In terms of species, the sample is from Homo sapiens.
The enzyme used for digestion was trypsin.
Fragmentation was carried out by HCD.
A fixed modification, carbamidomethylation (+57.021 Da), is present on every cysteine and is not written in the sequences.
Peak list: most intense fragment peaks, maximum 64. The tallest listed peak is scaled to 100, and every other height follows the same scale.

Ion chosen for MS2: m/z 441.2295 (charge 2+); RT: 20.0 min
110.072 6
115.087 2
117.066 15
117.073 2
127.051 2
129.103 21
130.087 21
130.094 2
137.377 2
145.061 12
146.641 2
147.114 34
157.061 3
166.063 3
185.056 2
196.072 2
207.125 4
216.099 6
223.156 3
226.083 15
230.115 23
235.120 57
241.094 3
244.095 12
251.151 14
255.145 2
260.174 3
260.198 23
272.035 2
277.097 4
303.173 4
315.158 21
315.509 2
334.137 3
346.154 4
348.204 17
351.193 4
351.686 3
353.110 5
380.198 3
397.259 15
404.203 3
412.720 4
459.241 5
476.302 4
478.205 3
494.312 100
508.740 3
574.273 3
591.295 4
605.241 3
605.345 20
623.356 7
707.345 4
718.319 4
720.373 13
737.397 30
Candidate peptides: {"GSNEPHIK": "99%"}
Modifications: none; Formula: C37H60N12O13; Error: +4.7 ppm; Matched intensity: 80%; Source protein: Transcription factor SOX-5 (SOX5, P35711); Location: 550-557
Matched peaks: 147.11 y(1) +K, 260.20 y(2) +I, 397.26 y(3) +H, 494.31 y(4) +P, 623.36 y(5) +E, 737.40 y(6) +N, 412.72 y(7)²⁺ +S, 145.06 b(2) +GS, 129.10 y(1)-H2O, 130.09 y(1)-NH3, 476.30 y(4)-H2O, 605.35 y(5)-H2O, 303.17 y(5)-H2O²⁺, 720.37 y(6)-NH3, 404.20 y(7)-NH3²⁺, 127.05 b(2)-H2O, 241.09 b(3)-H2O, 605.24 b(6)-NH3, 718.32 b(7)-NH3, 117.07 a(2), 207.13 int(PH-CO), 216.10 int(NE-CO), 223.16 int(HI-CO), 226.08 int(NE-H2O), 235.12 int(PH), 244.10 int(NE), 251.15 int(HI), 348.20 int(PHI), 478.21 int(NEPH), 110.07 imm(H)